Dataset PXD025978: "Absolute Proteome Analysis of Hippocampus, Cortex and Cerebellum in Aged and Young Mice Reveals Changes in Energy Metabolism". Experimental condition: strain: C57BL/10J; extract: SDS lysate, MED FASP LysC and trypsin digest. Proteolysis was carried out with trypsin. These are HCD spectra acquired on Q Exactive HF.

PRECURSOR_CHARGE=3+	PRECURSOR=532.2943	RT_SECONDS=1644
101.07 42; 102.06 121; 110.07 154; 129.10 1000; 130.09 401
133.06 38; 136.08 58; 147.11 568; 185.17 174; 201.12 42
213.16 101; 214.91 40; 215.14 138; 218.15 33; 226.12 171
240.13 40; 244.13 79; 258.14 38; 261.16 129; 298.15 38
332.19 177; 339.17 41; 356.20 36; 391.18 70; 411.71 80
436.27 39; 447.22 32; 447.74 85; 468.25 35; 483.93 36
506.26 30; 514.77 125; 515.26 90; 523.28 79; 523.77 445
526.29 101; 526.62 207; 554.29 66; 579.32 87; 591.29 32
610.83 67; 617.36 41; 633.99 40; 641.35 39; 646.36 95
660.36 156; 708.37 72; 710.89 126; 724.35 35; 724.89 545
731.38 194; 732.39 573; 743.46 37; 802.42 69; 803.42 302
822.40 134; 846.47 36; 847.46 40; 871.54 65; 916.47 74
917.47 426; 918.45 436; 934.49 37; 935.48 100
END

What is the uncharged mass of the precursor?
1593.861 Da; that is (m/z − 1.00728) times 3.

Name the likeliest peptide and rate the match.
HREATEGAVRLVEK, secure, 99%

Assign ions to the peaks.
E immonium at 102.06 | H immonium at 110.07 | y1-H2O at 129.10 | y1-NH3 at 130.09 | y1 at 147.11 | y2-H2O at 258.14 | b5++ at 298.15 | b7++ at 391.18 | y8++ at 436.27 | precursor-H2O+++ at 526.29 | precursor-NH3+++ at 526.62 | b10++ at 554.29 | b11++ at 610.83 | b12++ at 660.36 | b13++ at 724.89 | y8 at 871.54

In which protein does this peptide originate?
Trafficking protein particle complex 8 (Trappc8, A0A286YCX6), residues 1221 to 1234.